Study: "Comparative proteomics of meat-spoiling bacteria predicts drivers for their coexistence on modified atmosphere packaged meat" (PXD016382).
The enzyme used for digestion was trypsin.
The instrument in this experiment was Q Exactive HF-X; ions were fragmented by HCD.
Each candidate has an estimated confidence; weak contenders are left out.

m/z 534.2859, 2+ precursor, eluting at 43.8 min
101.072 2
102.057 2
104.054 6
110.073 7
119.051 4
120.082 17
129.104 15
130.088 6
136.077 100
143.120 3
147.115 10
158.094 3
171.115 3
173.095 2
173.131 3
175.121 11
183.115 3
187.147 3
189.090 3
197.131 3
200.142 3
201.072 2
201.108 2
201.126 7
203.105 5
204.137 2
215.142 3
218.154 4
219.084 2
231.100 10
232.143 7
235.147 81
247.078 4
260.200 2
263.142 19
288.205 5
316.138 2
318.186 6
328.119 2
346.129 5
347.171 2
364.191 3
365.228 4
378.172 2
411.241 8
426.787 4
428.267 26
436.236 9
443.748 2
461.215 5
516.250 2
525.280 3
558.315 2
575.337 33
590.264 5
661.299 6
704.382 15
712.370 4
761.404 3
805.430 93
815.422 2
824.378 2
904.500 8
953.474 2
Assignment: YVTEFPGVR (confident)
Modified residues: none; Elemental formula: C50H74N12O14; Explained intensity: 73%; Backbone bonds with an ion: 6 of 8; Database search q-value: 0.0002; Order taken from the database: P6-V8
Identified fragments: 102.057 imm E, 120.082 imm F, 136.077 imm Y, 158.094 y1-NH3, 173.131 internal VT-CO, 175.121 y1, 183.115 internal VT-H2O, 201.126 internal VT, 203.105 internal TE-CO, 231.100 internal TE, 235.147 a2, 263.142 b2, 364.191 b3, 378.172 internal TEF, 411.241 y4-NH3, 428.267 y4, 443.748 y8-H2O++, 525.280 precursor-H2O++, 558.315 y5-NH3, 575.337 y5, 704.382 y6, 805.430 y7, 904.500 y8